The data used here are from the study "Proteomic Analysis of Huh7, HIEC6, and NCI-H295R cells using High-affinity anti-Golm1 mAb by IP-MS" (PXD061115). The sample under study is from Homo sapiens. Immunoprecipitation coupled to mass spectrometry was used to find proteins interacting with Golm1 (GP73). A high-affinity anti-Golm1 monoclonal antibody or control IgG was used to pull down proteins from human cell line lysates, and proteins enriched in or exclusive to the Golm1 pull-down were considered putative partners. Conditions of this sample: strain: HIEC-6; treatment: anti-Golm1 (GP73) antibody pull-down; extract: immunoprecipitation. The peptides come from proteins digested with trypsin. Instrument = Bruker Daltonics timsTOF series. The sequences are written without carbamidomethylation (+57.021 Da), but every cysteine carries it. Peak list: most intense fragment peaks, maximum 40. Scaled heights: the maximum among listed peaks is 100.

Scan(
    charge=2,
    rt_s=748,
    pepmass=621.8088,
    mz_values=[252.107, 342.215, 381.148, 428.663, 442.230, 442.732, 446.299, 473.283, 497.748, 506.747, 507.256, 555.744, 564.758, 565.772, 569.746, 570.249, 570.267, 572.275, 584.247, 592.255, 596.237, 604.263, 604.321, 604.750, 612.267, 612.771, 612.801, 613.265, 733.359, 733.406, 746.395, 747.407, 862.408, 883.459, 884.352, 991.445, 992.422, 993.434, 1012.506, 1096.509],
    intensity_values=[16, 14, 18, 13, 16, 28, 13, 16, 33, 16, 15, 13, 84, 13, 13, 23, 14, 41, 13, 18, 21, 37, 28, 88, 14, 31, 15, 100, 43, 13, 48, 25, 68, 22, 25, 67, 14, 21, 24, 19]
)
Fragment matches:
- y4, 446.299
- y7, 746.395
- y8, 883.459
- y8²⁺, 442.230
- y9, 1012.506
- y9²⁺, 506.747
- y10²⁺, 572.275
- b8, 884.352
- b10, 1096.509
- y9-H2O²⁺, 497.748
- prec-H2O²⁺, 612.801
Sequence: VMEHDGQSLVK
Conf.: very strong
Modified residues: none | Intensity explained: 24% | Cleavages seen: 7 of 10 | From protein: Protein ITPRID2 (ITPRID2, P28290) | Residues: 787-797 | Protein's organism: Homo sapiens | Observed mass: 1241.603 Da | Stretches of unproven order: D5-Q7, L9-V10
Further peaks fit a co-eluting peptide: NHEEEMNALR (2+, m/z 621.78): b2 252.107, b3 381.148, y4 473.283, y5 604.321, y6 733.359, y7 862.408, y8 991.445